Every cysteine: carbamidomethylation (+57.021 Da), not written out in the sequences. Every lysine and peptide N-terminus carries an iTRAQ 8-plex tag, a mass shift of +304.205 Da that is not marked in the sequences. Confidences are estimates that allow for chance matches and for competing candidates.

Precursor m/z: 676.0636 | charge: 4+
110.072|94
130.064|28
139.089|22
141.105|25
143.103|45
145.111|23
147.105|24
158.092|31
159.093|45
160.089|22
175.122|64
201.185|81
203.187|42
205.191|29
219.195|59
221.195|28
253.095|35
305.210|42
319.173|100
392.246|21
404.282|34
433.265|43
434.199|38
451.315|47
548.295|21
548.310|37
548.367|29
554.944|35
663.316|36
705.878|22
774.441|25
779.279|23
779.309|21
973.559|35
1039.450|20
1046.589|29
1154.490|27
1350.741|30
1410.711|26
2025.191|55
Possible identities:
- QDDKWEHDLFDDDDGSR [0.99]
Monoisotopic mass: 2700.2513 Da
Mass error: -9.6 ppm
Share of listed intensity explained: 45%
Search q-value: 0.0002
Order taken from the database: W5-E6, H7-D8, L9-F10, G15-S16
Peak identities:
110.072|94 [immonium H]
130.064|28 [n/a]
139.089|22 [n/a]
141.105|25 [n/a]
143.103|45 [n/a]
145.111|23 [n/a]
147.105|24 [n/a]
158.092|31 [y1-NH3]
159.093|45 [immonium W]
160.089|22 [y3 2+]
175.122|64 [y1]
201.185|81 [n/a]
203.187|42 [n/a]
205.191|29 [n/a]
219.195|59 [n/a]
221.195|28 [n/a]
253.095|35 [n/a]
305.210|42 [intact tag]
319.173|100 [y3]
392.246|21 [n/a]
404.282|34 [n/a]
433.265|43 [b1]
434.199|38 [y4]
451.315|47 [n/a]
548.295|21 [b2]
548.310|37 [b4 2+]
548.367|29 [n/a]
554.944|35 [b8 3+]
663.316|36 [b3]
705.878|22 [b6 2+]
774.441|25 [n/a]
779.279|23 [y7]
779.309|21 [n/a]
973.559|35 [n/a]
1039.450|20 [y9]
1046.589|29 [n/a]
1154.490|27 [n/a]
1350.741|30 [n/a]
1410.711|26 [n/a]
2025.191|55 [n/a]

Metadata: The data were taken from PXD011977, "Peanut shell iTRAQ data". The biological material was derived from Arachis hypogaea. Recorded for this sample: run type: fraction series; material: shell; extract: high-pH reversed-phase peptide fraction; itraq channels: mixed treatment conditions. Proteins were proteolysed with trypsin. The instrument used was TripleTOF 5600.